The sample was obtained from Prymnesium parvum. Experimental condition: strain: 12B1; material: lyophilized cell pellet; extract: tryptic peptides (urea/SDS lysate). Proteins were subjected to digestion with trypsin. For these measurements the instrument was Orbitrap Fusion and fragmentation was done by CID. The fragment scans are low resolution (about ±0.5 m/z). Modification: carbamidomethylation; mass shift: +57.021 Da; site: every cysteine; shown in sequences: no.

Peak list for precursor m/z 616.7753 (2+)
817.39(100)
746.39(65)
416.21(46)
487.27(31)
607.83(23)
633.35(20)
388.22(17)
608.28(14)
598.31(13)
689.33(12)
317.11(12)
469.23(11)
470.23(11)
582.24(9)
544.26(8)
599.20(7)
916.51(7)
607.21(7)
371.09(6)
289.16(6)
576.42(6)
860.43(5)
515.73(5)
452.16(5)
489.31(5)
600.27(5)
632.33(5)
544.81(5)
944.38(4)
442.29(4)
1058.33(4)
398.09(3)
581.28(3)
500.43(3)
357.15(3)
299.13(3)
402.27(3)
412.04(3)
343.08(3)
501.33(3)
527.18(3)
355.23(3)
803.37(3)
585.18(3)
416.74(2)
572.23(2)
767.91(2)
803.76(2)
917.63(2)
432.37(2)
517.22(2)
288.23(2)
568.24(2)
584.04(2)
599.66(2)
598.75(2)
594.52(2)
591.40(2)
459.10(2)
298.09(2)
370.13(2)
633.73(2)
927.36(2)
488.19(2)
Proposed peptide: DSNVAGGDDINR
How sure: firm
Other contenders: none found
Molecular formula: C47H77N17O22
Calculated monoisotopic mass: 1231.5429 Da
Precursor error: -5.6 ppm
Explained intensity: 66%
From protein: SURP motif domain-containing protein (AB1Y20_019295, A0AB34JRE1)
Protein's organism: Prymnesium parvum
Order taken from the database: D1-S2, N11-R12
Matched peaks:
817.39(100) <y8>
746.39(65) <y7>
416.21(46) <b4>
487.27(31) <b5>
607.83(23) <precursor-H2O^2>
633.35(20) <?>
388.22(17) <a4>
608.28(14) <?>
598.31(13) <?>
689.33(12) <y6>
317.11(12) <b3>
469.23(11) <b5-H2O>
470.23(11) <?>
582.24(9) <?>
544.26(8) <b6>
599.20(7) <?>
916.51(7) <y9>
607.21(7) <?>
371.09(6) <?>
289.16(6) <?>
576.42(6) <?>
860.43(5) <?>
515.73(5) <y10^2>
452.16(5) <?>
489.31(5) <?>
600.27(5) <?>
632.33(5) <y5>
544.81(5) <?>
944.38(4) <b10>
442.29(4) <?>
1058.33(4) <?>
398.09(3) <b4-H2O>
581.28(3) <?>
500.43(3) <?>
357.15(3) <?>
299.13(3) <b3-H2O>
402.27(3) <y3>
412.04(3) <?>
343.08(3) <?>
501.33(3) <?>
527.18(3) <b6-NH3>
355.23(3) <?>
803.37(3) <a9>
585.18(3) <?>
416.74(2) <?>
572.23(2) <?>
767.91(2) <?>
803.76(2) <?>
917.63(2) <y9+i>
432.37(2) <?>
517.22(2) <y4>
288.23(2) <?>
568.24(2) <?>
584.04(2) <?>
599.66(2) <?>
598.75(2) <?>
594.52(2) <?>
591.40(2) <?>
459.10(2) <?>
298.09(2) <?>
370.13(2) <?>
633.73(2) <?>
927.36(2) <b10-NH3>
488.19(2) <b5+i>